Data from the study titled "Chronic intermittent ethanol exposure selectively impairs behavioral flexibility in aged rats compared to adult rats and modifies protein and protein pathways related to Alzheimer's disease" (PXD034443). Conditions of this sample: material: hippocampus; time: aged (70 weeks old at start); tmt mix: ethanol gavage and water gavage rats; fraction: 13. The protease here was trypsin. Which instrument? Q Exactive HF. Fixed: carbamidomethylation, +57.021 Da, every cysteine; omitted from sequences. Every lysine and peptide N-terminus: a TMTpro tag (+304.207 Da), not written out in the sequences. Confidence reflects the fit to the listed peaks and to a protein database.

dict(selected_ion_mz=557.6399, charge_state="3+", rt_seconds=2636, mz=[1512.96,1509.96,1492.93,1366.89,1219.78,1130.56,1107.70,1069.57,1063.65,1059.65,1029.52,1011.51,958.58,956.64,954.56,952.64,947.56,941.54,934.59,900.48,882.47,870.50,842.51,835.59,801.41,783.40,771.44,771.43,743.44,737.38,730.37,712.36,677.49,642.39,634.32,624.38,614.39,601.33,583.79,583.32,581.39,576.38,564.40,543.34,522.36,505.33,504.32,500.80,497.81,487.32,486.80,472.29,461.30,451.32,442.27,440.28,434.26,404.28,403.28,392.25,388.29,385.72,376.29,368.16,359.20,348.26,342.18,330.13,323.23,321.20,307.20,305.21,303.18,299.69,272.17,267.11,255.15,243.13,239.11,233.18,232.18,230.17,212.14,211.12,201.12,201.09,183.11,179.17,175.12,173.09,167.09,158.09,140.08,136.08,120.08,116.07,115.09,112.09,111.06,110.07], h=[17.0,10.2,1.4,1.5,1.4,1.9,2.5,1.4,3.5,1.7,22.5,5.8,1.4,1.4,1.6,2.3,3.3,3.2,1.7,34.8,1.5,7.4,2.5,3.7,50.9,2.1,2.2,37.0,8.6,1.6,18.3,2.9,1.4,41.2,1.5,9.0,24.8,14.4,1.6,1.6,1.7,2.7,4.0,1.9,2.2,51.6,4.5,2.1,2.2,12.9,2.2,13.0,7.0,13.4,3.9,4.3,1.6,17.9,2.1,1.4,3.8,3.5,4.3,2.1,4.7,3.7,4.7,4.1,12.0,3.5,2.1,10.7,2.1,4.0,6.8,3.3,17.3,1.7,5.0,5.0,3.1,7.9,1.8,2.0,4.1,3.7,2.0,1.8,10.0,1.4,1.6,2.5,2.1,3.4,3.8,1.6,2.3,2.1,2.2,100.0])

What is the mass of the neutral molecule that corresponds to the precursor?
Using (m/z − 1.00728) × 3, the mass is 1669.898 Da.

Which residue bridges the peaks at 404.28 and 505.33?
Gap 101.05: threonine (T), residue mass 101.05.

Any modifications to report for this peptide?
No, none.

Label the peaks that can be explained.
110.07  H immonium
112.09  R-NH3 immonium
158.09  y1-NH3
173.09  internal AE-CO
175.12  y1
183.11  internal LS-H2O
201.09  internal AE
201.12  internal LS
211.12  internal TH-CO
239.11  internal TH
243.13  internal EL
255.15  y2-NH3
267.11  internal HE
272.17  y2
305.21  whole tag
330.13  internal AEE
342.18  y3-NH3
359.20  y3
368.16  internal THE
376.29  a1
404.28  b1
472.29  y4
487.32  b2-H2O
505.33  b2
583.32  y5-H2O
583.79  y10++
601.33  y5
614.39  a3
624.38  b3-H2O
634.32  y11++
642.39  b3
712.36  y6-H2O
730.37  y6
743.44  a4
771.43  b4
783.40  y7-H2O
801.41  y7
842.51  a5
870.50  b5
882.47  y8-H2O
900.48  y8
941.54  b6
1011.51  y9-H2O
1029.52  y9

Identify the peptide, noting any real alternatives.
VTHEVAEELSPR 0.99

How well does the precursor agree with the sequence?
Error in ppm: +1.1 (calculated m/z 557.6393).